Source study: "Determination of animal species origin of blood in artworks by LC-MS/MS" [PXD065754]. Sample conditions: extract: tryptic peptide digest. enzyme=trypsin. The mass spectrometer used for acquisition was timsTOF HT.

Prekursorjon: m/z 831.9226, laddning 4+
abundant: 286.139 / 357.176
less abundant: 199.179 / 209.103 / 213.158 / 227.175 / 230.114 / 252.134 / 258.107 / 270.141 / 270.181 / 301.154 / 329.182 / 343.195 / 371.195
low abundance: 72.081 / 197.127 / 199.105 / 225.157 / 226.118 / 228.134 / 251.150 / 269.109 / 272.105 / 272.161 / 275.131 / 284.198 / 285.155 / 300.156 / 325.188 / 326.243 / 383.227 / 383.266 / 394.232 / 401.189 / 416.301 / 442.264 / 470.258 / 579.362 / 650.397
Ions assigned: 286.139 [b3], 357.176 [b4], 258.107 [internal ADA], 329.182 [a4], 343.195 [internal LTQ], 371.195 [internal ADAL], 383.227 [internal LPTA], 272.161 [internal SAL], 300.156 [internal DAL], 325.188 [internal LTQ-H2O], 72.081 [immonium V], 650.397 [y5], 442.264 [y7-NH3^2], 416.301 [y3], 470.258 [b5], 394.232 [y6^2], 579.362 [y4]
Proposed sequence: VADALTQAVAHMDDLPTAMSALSDLHAYKLR - 60%